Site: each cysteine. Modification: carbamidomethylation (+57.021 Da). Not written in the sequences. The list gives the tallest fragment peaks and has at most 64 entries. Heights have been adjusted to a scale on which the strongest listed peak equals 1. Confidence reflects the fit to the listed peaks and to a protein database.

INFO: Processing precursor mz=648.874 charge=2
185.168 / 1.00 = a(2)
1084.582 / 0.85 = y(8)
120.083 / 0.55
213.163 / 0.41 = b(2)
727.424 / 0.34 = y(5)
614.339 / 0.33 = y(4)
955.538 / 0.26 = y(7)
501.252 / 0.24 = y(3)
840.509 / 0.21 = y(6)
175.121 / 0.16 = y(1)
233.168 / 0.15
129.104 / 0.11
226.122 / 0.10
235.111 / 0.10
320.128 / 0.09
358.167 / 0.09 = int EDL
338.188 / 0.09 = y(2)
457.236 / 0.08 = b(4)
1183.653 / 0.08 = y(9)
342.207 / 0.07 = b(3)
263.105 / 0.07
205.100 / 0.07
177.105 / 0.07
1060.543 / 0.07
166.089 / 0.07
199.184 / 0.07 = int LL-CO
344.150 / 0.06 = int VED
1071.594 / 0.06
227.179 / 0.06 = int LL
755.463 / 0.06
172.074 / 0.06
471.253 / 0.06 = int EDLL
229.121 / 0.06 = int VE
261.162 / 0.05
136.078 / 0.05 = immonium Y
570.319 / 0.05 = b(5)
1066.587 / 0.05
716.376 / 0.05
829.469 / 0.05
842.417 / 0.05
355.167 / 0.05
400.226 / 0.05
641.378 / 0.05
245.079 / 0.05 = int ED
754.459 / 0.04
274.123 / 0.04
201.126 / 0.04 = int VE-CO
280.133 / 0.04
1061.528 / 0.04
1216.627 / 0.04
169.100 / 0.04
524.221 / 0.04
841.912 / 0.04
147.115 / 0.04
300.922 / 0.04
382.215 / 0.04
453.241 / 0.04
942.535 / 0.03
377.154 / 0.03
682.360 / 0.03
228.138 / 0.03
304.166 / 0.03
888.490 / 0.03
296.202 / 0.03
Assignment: LVEDLLLYYR, probability 99%
Modifications: none; Molecular formula: C62H97N13O17; Bond coverage: 9 of 9; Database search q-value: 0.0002; Observed mass: 1295.733 Da

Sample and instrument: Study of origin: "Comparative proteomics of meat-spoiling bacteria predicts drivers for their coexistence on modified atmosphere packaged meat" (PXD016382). Sample conditions: material: bacterial cells; medium: meat simulation medium; time: exponential growth phase. The proteins had been digested by trypsin. MS/MS on Q Exactive HF-X, fragmentation by HCD.